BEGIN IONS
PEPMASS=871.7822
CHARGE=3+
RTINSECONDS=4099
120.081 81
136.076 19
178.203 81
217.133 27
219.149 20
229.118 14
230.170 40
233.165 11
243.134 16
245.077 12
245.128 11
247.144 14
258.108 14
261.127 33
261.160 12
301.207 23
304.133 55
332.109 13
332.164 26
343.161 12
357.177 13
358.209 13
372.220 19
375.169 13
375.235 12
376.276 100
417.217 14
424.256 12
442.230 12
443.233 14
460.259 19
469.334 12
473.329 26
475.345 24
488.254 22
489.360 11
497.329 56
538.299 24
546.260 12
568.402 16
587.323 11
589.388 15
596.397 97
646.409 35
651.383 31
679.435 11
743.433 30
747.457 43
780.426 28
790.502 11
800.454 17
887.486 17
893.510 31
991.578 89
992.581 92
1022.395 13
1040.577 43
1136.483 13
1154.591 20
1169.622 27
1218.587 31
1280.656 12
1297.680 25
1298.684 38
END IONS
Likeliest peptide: FVESDADEELLFNIPFTGNVK[TMT6plex]
P(correct): 0.90
Elemental formula: C117[13C]4H182N25[15N]O38
Theoretical neutral mass: 2612.3213 Da
Backbone bonds with an ion: 8 of 20
From protein: PITH domain-containing protein 1 (Pithd1, Q8BWR2)
Protein positions: 67-87
Protein's organism: Mus musculus
Residues whose order the peaks leave open: F1-V2, E3-E9, L10-I14, P15-F16
Matched peaks: 376.276 -> y1+, 475.345 -> y2+, 589.388 -> y3+, 646.409 -> y4+, 747.457 -> y5+, 991.578 -> y7+, 247.144 -> b2+, 1022.395 -> b9+, 219.149 -> a2+, 332.109 -> internal ESD, 120.081 -> imm F, 230.170 -> intact tag, 992.581 -> y7+ 13C

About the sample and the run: organism=Mus musculus. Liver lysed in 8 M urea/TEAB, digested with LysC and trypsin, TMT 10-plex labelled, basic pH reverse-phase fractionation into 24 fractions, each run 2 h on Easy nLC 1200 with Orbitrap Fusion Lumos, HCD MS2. Conditions of this sample: run type: fraction series; material: liver; genotype: Hlcs floxed; time: 24 h fasted; tmt mix: eGFP-injected control and iCre-injected Hlcs liver knockout; fraction: 2. Enzymatic digestion was performed using trypsin. Mass spectrometer Orbitrap Fusion Lumos, fragmentation HCD.